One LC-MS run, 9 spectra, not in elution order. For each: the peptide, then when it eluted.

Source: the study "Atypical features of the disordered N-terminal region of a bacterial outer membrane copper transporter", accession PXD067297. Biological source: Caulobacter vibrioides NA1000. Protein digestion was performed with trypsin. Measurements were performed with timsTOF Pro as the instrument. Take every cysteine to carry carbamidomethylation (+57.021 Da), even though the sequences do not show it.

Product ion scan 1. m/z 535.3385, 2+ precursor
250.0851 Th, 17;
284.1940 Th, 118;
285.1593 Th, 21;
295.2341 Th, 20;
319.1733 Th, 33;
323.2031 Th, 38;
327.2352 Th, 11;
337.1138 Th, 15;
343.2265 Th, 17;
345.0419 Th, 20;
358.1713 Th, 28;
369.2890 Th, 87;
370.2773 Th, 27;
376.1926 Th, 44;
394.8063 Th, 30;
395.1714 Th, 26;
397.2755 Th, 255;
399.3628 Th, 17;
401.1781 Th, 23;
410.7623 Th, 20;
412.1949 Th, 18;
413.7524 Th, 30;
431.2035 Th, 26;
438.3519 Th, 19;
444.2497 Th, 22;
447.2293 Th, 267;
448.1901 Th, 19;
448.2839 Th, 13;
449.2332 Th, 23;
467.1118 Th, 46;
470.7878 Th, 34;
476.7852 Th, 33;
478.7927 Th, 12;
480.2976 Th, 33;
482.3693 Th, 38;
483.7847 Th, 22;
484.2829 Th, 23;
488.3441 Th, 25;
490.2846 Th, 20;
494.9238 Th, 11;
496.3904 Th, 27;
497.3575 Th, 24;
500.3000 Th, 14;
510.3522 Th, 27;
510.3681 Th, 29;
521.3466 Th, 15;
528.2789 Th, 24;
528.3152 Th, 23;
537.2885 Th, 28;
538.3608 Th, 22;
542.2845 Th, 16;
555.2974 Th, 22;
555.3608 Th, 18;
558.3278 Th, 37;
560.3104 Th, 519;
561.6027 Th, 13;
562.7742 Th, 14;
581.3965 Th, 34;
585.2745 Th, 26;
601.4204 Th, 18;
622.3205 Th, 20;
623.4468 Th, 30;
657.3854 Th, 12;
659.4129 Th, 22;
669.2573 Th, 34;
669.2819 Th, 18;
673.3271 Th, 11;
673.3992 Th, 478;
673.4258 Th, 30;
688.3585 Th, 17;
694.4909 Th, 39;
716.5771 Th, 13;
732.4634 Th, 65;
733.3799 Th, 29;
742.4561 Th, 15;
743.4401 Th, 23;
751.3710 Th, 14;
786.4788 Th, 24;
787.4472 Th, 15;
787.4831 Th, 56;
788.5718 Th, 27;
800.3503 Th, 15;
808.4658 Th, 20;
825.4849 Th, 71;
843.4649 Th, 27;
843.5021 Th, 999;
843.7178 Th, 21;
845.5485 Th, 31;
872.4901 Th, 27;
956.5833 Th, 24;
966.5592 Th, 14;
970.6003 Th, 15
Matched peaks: 843.50 y9, 560.31 y6, 673.40 y7, 447.23 y5, 397.28 b4, 284.19 b3, 825.48 y9-H2O, 376.19 y4, 694.49 b7, 482.37 a5, 319.17 y3, 623.45 b6, 510.37 b5, 786.48 y8, 956.58 y10, 478.79 y10^2+
Best candidate: LIGLLIAGGSR, very strong
RT (min): 44.5

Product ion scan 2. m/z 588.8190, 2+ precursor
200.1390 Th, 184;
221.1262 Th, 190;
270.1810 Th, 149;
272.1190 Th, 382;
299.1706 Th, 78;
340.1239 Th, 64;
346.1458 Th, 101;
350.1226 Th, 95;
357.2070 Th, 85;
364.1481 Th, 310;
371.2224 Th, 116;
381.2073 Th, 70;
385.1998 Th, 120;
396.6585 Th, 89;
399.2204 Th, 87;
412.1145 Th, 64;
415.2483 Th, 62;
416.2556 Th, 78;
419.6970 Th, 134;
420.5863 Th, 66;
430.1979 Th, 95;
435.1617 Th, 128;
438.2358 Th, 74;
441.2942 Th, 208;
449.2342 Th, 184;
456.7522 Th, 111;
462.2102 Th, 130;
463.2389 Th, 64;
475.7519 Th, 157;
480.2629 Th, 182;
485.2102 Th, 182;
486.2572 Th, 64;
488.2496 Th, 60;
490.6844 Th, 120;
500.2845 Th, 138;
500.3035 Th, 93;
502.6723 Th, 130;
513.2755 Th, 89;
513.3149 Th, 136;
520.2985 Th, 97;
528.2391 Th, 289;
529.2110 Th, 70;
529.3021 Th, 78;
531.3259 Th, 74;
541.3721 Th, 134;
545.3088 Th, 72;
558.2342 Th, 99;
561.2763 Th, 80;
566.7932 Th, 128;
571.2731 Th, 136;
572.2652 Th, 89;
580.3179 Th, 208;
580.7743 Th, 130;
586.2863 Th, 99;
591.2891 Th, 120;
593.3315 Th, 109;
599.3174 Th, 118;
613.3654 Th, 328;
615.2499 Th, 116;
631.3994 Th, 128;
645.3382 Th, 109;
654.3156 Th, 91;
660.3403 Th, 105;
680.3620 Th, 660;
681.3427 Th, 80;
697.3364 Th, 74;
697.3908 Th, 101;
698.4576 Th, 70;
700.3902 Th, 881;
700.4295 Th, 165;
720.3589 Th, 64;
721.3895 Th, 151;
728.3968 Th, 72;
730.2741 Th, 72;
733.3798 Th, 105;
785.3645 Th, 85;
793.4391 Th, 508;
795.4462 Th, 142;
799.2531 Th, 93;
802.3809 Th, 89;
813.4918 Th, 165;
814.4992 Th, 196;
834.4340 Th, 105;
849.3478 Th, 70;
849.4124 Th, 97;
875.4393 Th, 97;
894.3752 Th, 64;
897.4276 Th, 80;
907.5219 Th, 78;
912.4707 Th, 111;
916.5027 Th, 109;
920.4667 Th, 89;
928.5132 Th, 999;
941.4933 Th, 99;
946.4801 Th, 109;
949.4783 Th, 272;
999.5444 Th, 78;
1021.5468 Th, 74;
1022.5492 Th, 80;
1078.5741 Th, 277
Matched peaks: 928.51 y8, 700.39 y6, 613.37 y5, 364.15 b3, 221.13 a2, 813.49 y7, 500.28 y4, 346.15 b3-H2O
Best candidate: TFDISIPLDR, very strong
RT (min): 46.1

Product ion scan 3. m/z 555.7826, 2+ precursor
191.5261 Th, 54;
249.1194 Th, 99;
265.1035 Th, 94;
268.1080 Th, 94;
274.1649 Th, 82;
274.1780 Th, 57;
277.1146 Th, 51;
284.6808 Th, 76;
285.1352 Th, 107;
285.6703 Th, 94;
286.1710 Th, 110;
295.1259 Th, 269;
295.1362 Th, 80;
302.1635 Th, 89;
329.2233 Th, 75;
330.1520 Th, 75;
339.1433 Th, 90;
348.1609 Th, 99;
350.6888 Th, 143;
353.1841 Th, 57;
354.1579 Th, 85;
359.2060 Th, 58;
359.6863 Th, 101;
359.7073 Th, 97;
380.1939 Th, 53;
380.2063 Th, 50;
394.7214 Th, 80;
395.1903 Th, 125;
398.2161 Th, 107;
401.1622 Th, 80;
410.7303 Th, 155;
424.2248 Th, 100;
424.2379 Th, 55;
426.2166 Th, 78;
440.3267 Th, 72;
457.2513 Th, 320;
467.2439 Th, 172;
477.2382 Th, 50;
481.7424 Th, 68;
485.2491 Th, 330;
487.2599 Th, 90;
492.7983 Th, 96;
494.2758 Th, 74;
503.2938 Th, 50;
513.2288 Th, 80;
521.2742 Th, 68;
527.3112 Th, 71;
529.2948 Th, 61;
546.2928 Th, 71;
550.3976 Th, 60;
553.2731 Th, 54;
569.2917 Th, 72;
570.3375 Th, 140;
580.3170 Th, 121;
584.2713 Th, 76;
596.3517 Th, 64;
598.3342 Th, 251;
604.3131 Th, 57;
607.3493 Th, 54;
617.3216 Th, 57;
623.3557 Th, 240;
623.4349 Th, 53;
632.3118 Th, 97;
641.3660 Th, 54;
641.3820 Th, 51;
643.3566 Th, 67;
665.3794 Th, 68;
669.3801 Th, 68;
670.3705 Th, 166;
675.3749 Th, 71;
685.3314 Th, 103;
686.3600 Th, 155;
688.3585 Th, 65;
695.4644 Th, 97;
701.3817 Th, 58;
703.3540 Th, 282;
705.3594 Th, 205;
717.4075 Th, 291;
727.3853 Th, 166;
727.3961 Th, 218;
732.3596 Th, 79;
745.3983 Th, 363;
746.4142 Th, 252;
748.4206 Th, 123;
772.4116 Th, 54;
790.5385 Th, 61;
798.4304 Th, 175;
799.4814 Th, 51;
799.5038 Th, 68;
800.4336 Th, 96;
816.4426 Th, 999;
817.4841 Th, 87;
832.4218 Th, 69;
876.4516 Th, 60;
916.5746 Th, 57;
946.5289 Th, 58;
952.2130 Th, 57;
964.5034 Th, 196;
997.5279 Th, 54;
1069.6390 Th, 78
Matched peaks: 816.44 b7, 745.40 b6, 485.25 b4, 457.25 a4, 717.41 a6, 295.13 y2, 598.33 b5, 727.40 b6-H2O, 798.43 b7-H2O, 467.24 b4-H2O, 570.34 a5, 580.32 b5-H2O, 398.22 b3, 348.16 y3-H2O, 513.23 y4, 277.11 y2-H2O, 380.21 b3-H2O
Best candidate: LFHSLFAFE, strong
RT (min): 52.8

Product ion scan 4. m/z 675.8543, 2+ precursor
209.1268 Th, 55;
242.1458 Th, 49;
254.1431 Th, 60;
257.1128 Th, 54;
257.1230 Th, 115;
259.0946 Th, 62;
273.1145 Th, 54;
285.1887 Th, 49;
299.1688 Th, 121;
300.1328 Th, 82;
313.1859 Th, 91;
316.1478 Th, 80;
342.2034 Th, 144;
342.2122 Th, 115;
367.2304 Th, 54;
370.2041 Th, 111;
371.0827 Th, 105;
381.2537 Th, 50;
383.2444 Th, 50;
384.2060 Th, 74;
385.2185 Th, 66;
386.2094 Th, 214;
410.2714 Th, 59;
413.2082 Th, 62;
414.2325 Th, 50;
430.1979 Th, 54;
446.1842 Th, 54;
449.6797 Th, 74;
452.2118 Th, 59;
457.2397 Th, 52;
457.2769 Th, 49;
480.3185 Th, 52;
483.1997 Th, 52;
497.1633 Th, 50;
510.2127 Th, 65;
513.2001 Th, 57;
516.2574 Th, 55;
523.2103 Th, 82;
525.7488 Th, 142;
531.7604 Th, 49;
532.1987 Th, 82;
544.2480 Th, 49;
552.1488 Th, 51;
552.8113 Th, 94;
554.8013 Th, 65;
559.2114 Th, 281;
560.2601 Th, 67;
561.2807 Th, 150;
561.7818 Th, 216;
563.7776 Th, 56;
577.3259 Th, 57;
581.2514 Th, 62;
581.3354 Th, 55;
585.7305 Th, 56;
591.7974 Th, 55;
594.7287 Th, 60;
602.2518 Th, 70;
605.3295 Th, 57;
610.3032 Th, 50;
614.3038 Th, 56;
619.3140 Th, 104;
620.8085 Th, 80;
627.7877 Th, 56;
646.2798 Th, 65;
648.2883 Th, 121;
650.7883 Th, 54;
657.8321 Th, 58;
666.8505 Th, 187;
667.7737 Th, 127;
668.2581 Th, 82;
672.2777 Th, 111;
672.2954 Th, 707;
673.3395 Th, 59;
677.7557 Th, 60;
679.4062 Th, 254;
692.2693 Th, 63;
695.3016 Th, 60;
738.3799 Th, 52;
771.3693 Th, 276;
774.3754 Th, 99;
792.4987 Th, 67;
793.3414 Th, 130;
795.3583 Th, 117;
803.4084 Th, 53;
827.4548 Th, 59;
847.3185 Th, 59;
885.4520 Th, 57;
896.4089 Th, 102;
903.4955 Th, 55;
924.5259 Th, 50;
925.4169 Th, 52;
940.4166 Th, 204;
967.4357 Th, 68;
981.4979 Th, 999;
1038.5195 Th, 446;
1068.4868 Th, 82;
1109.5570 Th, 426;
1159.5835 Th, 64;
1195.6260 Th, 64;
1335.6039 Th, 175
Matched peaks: 981.50 y9, 672.30 y6, 1038.52 y10, 1109.56 y11, 559.21 y5, 771.37 y7, 679.41 b8, 666.85 prec-H2O^2+, 257.12 int GAAG, 342.21 a5, 370.20 b5, 619.31 y13^2+, 313.19 b4, 792.50 b9, 1195.63 b13, 367.23 int GPIV, 610.30 y13-H2O^2+, 242.15 b3
Best candidate: IGAAGPIVIDNSSH, very strong
RT (min): 29.2

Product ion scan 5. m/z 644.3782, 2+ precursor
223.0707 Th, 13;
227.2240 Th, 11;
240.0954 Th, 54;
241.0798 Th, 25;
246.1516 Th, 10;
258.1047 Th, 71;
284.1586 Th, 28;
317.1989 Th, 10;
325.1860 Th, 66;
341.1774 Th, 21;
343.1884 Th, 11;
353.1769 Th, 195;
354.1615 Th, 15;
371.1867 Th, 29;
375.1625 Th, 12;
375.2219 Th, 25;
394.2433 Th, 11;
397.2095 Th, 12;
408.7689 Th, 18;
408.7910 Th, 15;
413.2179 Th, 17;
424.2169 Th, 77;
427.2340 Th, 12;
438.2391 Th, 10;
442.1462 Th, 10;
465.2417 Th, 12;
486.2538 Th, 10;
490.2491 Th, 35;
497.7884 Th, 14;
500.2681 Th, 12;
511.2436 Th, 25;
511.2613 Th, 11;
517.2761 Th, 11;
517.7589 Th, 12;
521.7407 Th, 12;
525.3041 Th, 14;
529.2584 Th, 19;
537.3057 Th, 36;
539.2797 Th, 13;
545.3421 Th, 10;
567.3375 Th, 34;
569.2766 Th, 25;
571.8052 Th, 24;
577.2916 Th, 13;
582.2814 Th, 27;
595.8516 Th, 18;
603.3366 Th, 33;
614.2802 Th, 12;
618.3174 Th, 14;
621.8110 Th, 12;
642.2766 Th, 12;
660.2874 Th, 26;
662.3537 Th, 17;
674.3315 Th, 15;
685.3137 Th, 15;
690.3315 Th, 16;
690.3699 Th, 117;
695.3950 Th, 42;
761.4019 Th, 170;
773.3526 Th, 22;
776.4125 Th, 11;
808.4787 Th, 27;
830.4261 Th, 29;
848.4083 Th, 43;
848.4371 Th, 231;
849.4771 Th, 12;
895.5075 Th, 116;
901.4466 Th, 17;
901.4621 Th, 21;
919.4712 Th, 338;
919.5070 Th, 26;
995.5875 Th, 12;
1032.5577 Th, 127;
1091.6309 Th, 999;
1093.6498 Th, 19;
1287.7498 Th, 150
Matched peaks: 1091.63 y10, 1287.75 prec, 895.51 y8, 695.40 y6, 537.31 y10-H2O^2+, 567.34 y5, 284.16 int PVS, 808.48 y7, 595.85 y11^2+, 497.79 y9^2+, 525.30 int PVSLQ, 317.20 y3, 246.15 y2
Best candidate: PVPVSLQHLAAR, very strong
RT (min): 29.2

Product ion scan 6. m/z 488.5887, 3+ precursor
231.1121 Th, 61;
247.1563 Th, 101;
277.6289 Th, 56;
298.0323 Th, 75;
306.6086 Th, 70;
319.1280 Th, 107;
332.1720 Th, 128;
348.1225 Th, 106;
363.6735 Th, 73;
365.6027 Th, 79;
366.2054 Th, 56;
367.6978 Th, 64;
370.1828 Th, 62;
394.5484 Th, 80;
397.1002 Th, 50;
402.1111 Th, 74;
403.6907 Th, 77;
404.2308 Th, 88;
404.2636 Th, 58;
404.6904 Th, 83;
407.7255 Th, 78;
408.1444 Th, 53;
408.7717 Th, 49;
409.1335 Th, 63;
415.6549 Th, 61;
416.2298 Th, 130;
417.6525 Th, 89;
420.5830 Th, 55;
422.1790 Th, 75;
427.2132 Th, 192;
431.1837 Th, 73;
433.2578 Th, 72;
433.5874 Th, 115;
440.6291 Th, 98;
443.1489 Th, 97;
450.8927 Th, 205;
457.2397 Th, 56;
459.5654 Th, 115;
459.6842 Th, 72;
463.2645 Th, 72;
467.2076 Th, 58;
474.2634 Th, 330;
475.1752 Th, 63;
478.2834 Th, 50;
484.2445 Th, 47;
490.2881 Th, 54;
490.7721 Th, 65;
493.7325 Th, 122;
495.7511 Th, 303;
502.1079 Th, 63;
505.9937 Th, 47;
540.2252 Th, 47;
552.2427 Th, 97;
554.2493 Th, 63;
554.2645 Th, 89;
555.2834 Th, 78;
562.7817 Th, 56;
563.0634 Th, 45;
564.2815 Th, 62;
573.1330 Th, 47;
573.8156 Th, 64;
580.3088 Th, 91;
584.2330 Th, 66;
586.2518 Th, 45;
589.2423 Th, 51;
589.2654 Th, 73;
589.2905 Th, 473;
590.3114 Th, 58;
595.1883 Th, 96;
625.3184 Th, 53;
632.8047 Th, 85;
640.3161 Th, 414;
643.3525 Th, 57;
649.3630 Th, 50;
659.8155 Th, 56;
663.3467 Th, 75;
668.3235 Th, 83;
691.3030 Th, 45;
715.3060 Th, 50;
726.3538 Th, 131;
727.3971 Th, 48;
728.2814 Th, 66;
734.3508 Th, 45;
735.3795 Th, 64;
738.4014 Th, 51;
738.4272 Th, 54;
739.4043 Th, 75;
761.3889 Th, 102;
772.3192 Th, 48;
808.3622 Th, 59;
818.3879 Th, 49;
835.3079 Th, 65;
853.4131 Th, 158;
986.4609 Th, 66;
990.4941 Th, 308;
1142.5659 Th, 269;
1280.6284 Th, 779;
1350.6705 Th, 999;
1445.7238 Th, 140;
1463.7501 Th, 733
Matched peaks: 1350.67 y11, 1463.75 prec, 589.29 y5, 640.32 y10^2+, 474.26 y4, 990.49 b8, 495.75 b8^2+, 1142.57 y9, 450.89 y11^3+, 427.21 y10^3+, 726.35 y6, 493.73 y8^2+, 363.67 y6^2+, 986.46 y8, 457.24 y4-NH3, 562.78 y9-H2O^2+, 738.40 b6, 478.28 b4
Best candidate: LAHRPYHDALDR, very strong
RT (min): 15.3

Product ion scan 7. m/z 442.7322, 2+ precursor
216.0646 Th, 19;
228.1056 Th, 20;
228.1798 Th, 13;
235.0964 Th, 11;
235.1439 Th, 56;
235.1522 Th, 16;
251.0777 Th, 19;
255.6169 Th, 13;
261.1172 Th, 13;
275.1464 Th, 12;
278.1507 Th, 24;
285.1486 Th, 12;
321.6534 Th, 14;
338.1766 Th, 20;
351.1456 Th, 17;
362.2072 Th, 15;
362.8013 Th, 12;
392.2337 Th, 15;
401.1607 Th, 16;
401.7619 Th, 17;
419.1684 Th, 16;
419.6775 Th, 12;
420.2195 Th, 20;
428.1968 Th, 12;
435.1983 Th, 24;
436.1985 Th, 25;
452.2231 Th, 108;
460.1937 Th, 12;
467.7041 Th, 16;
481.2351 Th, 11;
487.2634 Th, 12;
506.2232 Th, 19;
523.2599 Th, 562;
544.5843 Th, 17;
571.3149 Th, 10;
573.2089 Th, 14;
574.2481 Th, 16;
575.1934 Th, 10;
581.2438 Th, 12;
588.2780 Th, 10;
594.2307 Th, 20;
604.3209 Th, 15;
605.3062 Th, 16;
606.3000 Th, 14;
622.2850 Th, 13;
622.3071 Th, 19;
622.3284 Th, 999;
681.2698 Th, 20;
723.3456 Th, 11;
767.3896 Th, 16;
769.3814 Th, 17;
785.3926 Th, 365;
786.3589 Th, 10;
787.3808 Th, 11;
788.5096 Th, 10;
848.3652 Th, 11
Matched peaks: 622.33 y5, 523.26 y4, 785.39 y6, 452.22 y3, 235.14 a2, 435.20 y3-NH3, 338.18 y2, 605.31 y5-NH3, 362.21 b3
Best candidate: VYVANYR, very strong
RT (min): 19.9

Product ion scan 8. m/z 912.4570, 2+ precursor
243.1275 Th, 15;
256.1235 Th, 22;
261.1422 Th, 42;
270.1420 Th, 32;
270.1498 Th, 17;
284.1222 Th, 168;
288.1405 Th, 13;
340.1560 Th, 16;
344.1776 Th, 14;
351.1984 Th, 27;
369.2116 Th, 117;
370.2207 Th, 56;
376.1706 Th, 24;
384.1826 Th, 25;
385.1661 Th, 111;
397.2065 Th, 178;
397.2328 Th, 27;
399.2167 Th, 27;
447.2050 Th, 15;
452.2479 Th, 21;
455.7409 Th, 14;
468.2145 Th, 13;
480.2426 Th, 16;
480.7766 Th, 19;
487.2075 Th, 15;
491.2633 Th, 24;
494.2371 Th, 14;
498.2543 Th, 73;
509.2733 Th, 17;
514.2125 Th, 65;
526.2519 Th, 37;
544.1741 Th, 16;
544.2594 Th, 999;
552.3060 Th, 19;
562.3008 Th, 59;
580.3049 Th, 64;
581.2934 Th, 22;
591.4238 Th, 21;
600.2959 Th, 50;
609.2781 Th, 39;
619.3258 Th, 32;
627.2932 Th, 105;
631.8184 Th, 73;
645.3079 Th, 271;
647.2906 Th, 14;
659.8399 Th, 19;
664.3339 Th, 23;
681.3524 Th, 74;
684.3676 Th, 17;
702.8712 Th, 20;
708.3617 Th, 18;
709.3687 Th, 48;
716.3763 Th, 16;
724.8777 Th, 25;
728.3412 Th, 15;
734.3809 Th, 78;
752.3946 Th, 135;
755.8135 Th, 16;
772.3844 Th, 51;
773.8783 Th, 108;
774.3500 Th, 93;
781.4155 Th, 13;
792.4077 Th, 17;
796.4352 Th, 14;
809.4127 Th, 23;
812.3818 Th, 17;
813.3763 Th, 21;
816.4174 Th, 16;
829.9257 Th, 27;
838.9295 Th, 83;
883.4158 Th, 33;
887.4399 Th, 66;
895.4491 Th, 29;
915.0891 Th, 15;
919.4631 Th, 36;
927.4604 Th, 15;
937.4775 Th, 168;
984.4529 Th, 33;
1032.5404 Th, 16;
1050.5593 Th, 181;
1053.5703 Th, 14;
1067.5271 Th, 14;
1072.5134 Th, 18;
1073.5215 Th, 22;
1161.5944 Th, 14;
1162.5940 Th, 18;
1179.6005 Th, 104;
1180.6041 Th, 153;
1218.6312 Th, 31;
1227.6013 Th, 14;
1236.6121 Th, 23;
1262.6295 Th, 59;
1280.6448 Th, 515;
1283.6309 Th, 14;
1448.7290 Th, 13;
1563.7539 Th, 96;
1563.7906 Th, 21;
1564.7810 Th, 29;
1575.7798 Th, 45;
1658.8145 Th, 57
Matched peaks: 544.26 y5, 1280.64 b14, 645.31 y6, 1050.56 b12, 397.21 int PADI, 937.48 b11, 284.12 int PAD, 752.39 b9, 369.21 int PVTA, 627.29 y6-H2O, 1179.60 b13, 1563.75 b17, 774.35 y7, 734.38 b9-H2O, 681.35 b8, 887.44 y8, 580.30 b7, 1262.63 b14-H2O, 562.30 b7-H2O, 1658.81 b18-H2O, 261.14 y2, 526.25 y5-H2O, 919.46 b11-H2O, 270.14 int TPA, 384.18 b5, 376.17 y3, 809.41 b10, 1073.52 y10 M+1, 452.25 int PGPVT, 1162.59 b13-NH3, 1072.51 y10, 1032.54 b12-H2O, 447.21 y4, 1161.59 b13-H2O, 781.42 a10, 1448.73 b16
Best candidate: ATGPGPVTAGQIETPADIE, very strong
RT (min): 36.3

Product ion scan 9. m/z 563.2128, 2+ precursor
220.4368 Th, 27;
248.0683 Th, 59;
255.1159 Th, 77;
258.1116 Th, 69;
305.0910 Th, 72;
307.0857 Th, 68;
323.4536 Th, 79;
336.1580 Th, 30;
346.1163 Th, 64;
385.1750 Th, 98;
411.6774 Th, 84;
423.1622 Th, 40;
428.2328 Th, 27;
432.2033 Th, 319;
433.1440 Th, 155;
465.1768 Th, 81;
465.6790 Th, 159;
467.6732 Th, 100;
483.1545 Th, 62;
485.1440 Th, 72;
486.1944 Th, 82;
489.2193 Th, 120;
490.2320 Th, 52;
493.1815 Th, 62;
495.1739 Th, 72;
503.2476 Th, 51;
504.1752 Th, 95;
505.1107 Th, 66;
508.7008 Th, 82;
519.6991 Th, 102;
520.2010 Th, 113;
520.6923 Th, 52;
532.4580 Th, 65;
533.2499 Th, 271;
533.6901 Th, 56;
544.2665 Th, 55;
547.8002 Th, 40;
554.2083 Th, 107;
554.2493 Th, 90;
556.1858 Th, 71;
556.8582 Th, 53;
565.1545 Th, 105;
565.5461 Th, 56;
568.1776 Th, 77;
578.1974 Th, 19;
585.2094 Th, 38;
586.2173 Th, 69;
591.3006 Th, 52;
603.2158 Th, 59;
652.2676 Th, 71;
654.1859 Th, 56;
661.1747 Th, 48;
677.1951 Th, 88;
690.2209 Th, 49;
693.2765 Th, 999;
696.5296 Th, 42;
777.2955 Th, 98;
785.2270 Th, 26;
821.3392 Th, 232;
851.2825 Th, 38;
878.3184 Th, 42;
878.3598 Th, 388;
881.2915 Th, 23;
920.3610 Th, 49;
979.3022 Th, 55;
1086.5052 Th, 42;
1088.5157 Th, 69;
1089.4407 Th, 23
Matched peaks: 693.28 y5, 878.36 y7, 432.20 y3, 533.25 y4, 821.34 y6, 520.20 y8^2+ M+1, 554.21 prec-H2O^2+, 519.70 y8^2+, 677.20 b6-NH3, 305.09 b3, 346.12 int CGQ, 248.07 b2
Best candidate: SCGQCTPCR, very strong
RT (min): 11.9